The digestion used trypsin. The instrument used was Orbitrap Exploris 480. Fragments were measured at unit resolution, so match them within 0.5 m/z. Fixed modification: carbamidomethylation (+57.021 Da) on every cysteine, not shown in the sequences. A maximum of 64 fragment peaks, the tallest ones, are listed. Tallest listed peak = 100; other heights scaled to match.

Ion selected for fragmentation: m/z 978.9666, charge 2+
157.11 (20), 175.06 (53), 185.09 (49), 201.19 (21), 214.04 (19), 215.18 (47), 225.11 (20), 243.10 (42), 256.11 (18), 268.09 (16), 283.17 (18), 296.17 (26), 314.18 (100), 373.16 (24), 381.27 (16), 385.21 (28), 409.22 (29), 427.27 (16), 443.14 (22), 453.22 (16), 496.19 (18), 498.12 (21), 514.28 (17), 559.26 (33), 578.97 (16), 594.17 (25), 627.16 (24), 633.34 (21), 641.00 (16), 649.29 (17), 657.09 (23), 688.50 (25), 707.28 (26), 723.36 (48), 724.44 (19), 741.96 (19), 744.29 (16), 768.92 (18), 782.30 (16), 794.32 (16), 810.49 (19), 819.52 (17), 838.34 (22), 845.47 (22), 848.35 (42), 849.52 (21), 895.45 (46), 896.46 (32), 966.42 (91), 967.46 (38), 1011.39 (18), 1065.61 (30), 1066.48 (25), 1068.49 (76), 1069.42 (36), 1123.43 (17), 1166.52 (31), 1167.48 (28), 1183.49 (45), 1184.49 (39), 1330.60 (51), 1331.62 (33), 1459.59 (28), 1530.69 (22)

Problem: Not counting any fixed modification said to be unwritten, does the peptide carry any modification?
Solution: No modification to report.

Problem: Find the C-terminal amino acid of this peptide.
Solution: Residue: lysine (K).

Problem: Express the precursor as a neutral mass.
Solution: Multiplying (m/z − 1.00728) by 2 gives a neutral mass of 1955.919 Da.

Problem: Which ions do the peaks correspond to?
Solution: a2 (215.18), b2-H2O (225.11), b2 (243.10), b3-H2O (296.17), b3 (314.18), y3 (373.16), b4-H2O (409.22), b4 (427.27), b5 (498.12), y5 (559.26), b6 (627.16), y6 (688.50), y7 (848.35), y7 M+1 (849.52), y8 (1011.39), y9 (1068.49), y9 M+1 (1069.42), y10 (1183.49), y10 M+1 (1184.49), y11 (1330.60), y11 M+1 (1331.62), y12 (1459.59), y13 (1530.69)

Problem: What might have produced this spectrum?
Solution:
1. ELALAEFDGYCEGELIK, probability 0.99

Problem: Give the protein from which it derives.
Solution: Nucleoid-associated protein (LOC101266487, A0A3Q7JSG3), residues 100 to 116.